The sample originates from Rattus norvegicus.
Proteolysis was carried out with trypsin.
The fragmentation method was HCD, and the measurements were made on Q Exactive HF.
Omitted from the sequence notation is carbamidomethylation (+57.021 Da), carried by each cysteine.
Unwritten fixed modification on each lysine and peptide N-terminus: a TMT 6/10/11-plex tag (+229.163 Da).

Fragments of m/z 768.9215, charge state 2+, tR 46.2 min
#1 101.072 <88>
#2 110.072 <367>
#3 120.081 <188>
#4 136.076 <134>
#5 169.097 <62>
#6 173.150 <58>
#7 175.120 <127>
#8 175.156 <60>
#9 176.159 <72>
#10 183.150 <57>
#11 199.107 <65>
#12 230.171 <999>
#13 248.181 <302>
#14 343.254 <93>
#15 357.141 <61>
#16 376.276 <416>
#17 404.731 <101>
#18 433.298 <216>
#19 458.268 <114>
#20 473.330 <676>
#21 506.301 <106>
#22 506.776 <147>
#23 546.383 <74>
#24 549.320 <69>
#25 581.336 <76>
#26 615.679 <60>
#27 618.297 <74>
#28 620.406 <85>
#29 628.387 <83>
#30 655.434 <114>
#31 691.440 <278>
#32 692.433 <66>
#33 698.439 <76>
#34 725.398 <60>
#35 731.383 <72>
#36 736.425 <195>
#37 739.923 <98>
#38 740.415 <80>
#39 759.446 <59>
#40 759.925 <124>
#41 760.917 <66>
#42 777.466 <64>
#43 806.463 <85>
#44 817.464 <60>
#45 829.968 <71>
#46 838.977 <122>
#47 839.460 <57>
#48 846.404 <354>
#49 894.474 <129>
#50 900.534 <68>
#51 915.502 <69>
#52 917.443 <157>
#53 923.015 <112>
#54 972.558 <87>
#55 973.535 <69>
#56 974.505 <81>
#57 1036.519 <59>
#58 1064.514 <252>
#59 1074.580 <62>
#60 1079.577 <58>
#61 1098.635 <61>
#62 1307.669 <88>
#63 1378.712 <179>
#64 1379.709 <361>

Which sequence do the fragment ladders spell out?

With a charge of 2+, the precursor at m/z 768.9215 amounts to 1535.828 Da as a neutral molecule.

Starting from water plus a proton (19.018), the y series reads from the C-terminus:
y1 376.276: +357.258 = K(+229.16)
y2 473.330: +97.054 = P
y3 620.406: +147.076 = F
y4 691.440: +71.034 = A
y5 806.463: +115.023 = D
y7 1079.577: +273.114 = tentatively C(+57.02) + L/I, or S + W, order unknown
End of the y ladder to MH+: 457.26 = tentatively D + L/I, or E + V, or M + P, or N + N, after taking off the terminal +229.16, order unknown

b ladder from the N-terminus, baseline proton = 1.007:
b2 458.268: +457.261 = tentatively D + L/I, or E + V, or M + P, or N + N, after taking off the terminal +229.16, order unknown
b3 618.297: +160.029 = C(+57.02)
b4 731.383: +113.086 = L/I
b5 846.404: +115.021 = D
b6 917.443: +71.039 = A
b7 1064.514: +147.071 = F
MH+ minus water minus the last b ion: 454.31 = tentatively K(+229.16) + P, order unknown

These singly charged ions give only part of the sequence: <457.261>CLDAFPK. Each L may be isoleucine.

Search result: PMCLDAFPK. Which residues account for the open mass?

[TMT6plex]-PM weighs 457.256, for the gap of 457.261.
Peptide mass: 1535.825 Da (calculated).

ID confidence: 0.99
Peak identities: tag ion at 230.171, y2 at 473.330, y1 at 376.276, b5 at 846.404, y4 at 691.440, b7 at 1064.514, F immonium at 120.081, b6 at 917.443, prec-H2O++ at 759.925, b2 at 458.268, y3 at 620.406, y5 at 806.463, b3 at 618.297, b4 at 731.383, a7 at 1036.519, y7 at 1079.577